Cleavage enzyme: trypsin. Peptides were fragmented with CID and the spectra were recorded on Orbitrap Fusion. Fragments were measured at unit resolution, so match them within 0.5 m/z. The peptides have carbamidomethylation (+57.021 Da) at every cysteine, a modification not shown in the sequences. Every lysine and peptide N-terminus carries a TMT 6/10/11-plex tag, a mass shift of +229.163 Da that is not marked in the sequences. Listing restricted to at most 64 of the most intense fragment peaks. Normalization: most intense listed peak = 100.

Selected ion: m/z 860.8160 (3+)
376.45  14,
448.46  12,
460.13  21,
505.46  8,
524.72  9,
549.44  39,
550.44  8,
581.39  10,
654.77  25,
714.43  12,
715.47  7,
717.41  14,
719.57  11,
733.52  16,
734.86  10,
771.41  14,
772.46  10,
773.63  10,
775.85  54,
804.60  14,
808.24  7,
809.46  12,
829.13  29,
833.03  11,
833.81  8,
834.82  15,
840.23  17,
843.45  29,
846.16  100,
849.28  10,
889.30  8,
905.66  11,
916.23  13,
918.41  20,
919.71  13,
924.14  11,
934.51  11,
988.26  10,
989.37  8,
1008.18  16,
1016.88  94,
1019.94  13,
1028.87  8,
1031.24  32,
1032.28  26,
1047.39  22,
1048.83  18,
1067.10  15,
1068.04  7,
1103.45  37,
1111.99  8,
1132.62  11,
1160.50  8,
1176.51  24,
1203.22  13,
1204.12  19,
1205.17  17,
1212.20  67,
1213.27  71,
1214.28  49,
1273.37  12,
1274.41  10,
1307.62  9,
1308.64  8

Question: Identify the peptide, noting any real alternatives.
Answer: SMTPAQADLEFLENAKK
Probability: 99%

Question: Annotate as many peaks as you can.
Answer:
| m/z | ion |
|---|---|
| 733.52 | y2 |
| 804.60 | y3 |
| 918.41 | y4 |
| 1047.39 | y5 |
| 1160.50 | y6 |
| 1307.62 | y7 |
| 775.85 | y9^2 |
| 833.03 | y10^2 |
| 1016.88 | y14^2 |
| 1067.10 | y15^2 |
| 1132.62 | y16^2 |
| 717.41 | b5 |
| 916.23 | b7 |
| 1031.24 | b8 |
| 1273.37 | b10 |
| 1103.45 | b16^2 |
| 1032.28 | b8 M+1 |
| 1274.41 | b10 M+1 |
| 1308.64 | y7 M+1 |

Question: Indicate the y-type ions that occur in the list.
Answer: y2, y3, y4, y5, y6, y7, y9, y10, y14, y15 and y16.

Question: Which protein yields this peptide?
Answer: Protein 4.1 (EPB41, P11171), residues 376 to 392.

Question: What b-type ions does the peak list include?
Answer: b5, b7, b8, b10 and b16.

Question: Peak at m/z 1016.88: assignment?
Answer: The peak at m/z 1016.88 comes from y14^2, that is, the last 14 residues (PAQADLEFLENAKK), charge 2+.